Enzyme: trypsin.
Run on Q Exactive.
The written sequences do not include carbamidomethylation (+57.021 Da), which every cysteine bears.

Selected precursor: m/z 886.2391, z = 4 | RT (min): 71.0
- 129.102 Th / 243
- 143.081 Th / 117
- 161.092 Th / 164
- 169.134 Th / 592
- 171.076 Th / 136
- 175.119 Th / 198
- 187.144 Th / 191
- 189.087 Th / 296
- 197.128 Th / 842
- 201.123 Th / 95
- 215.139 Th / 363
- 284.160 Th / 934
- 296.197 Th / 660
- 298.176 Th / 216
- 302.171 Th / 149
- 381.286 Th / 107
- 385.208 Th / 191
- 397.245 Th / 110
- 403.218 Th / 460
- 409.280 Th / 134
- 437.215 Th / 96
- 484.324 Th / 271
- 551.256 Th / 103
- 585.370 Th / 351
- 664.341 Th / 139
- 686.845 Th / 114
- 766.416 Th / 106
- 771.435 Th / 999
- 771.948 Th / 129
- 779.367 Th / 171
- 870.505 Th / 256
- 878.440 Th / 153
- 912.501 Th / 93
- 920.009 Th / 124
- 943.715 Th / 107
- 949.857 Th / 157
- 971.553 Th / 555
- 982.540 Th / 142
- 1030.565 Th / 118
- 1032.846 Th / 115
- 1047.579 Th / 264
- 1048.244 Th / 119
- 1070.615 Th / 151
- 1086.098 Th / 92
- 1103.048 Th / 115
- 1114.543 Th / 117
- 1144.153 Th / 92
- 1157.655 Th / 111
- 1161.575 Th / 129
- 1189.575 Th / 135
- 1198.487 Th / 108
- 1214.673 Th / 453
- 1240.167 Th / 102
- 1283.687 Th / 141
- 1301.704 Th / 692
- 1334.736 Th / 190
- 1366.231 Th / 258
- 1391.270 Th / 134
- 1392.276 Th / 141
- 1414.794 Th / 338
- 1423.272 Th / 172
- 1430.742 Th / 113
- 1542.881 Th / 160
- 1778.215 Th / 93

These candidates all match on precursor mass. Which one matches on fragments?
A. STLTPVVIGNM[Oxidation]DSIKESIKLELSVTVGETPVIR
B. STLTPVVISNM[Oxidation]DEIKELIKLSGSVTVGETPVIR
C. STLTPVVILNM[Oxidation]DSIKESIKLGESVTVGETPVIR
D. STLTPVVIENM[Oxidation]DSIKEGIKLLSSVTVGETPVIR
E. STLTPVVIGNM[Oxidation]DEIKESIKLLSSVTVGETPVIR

B - STLTPVVISNM[Oxidation]DEIKELIKLSGSVTVGETPVIR.

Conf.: secure, 99%
Ions assigned: 175.119 = y1 +R | 484.324 = y4 +PVI | 585.370 = y5 +T | 771.435 = y7 +GE | 870.505 = y8 +V | 971.553 = y9 +T | 1070.615 = y10 +V | 1157.655 = y11 +S | 1214.673 = y12 +G | 1301.704 = y13 +S | 1414.794 = y14 +L | 1542.881 = y15 +K | 771.948 = y15^2 | 1366.231 = y25^2 | 189.087 = b2 +ST | 302.171 = b3 +L | 403.218 = b4 +T | 1283.687 = y13-18 | 171.076 = b2-18 | 284.160 = b3-18 | 385.208 = b4-18 | 878.440 = b16-18^2 | 161.092 = a2 | 169.134 = internal PV-28 | 187.144 = internal TL-28 | 197.128 = internal PV | 201.123 = internal IS | 215.139 = internal TL | 296.197 = internal PVV | 298.176 = internal TPV | 397.245 = internal TPVV | 409.280 = internal PVVI